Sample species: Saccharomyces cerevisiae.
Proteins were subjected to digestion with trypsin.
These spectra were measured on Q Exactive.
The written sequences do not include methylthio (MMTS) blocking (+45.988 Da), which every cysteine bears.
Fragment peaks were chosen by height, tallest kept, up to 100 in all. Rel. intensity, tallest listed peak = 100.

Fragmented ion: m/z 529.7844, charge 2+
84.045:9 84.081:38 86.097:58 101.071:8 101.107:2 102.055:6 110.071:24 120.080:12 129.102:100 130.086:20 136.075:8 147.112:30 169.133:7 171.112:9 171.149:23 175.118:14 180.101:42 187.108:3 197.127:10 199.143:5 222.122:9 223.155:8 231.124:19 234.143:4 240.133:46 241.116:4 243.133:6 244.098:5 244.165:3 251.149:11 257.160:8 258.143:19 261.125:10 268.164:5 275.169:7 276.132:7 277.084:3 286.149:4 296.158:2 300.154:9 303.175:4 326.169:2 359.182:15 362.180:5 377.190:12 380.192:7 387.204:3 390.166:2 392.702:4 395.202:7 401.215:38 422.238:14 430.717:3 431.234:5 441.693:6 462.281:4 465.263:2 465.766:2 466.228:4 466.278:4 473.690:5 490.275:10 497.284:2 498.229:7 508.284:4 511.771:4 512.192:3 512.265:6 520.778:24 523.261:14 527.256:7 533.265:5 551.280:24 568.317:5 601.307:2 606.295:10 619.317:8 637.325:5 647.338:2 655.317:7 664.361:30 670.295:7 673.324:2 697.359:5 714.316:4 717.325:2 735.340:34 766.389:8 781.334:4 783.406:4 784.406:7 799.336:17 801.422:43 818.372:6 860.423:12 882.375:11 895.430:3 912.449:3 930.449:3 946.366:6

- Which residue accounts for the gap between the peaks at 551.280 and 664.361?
  The peaks are 113.081 apart, matching leucine or isoleucine (L/I) with residue mass 113.084.

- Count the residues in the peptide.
  Number of residues: 8.

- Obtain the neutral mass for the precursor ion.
  1057.554 Da, which is the difference m/z − 1.00728 multiplied by 2.

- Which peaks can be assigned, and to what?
  * 147.112 = y1 +K
* 275.169 = y2 +Q
* 422.238 = y3 +F
* 551.280 = y4 +E
* 664.361 = y5 +I
* 801.422 = y6 +H
* 401.215 = y6(2+)
* 465.263 = y7(2+) +K
* 258.143 = b2 +EK
* 395.202 = b3 +H
* 508.284 = b4 +I
* 637.325 = b5 +E
* 784.406 = b6 +F
* 392.702 = b6(2+)
* 912.449 = b7 +Q
* 129.102 = y1-H2O
* 130.086 = y1-NH3
* 257.160 = y2-H2O
* 533.265 = y4-H2O
* 647.338 = y5-NH3
* 783.406 = y6-H2O
* 240.133 = b2-H2O
* 241.116 = b2-NH3
* 377.190 = b3-H2O
* 490.275 = b4-H2O
* 619.317 = b5-H2O
* 766.389 = b6-H2O
* 895.430 = b7-NH3
* 102.055 = a1
* 520.778 = precursor-H2O(2+)
* 223.155 = HI-CO internal
* 243.133 = IE internal
* 251.149 = HI internal
* 276.132 = FQ internal
* 362.180 = HIE-H2O internal
* 380.192 = HIE internal
* 527.256 = HIEF internal
* 84.045 = imm E-H2O
* 84.081 = imm K-NH3
* 86.097 = imm L/I
* 101.071 = imm Q
* 101.107 = imm K
* 110.071 = imm H
* 120.080 = imm F
* 465.766 = y7(2+) 13C

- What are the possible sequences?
  EKHIEFQK (very strong)

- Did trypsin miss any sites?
  1 altogether: after K2.

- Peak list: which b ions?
  b2, b3, b4, b5, b6 and b7.

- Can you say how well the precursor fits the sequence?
  Theoretical m/z = 529.7851, thus error = -1.3 ppm.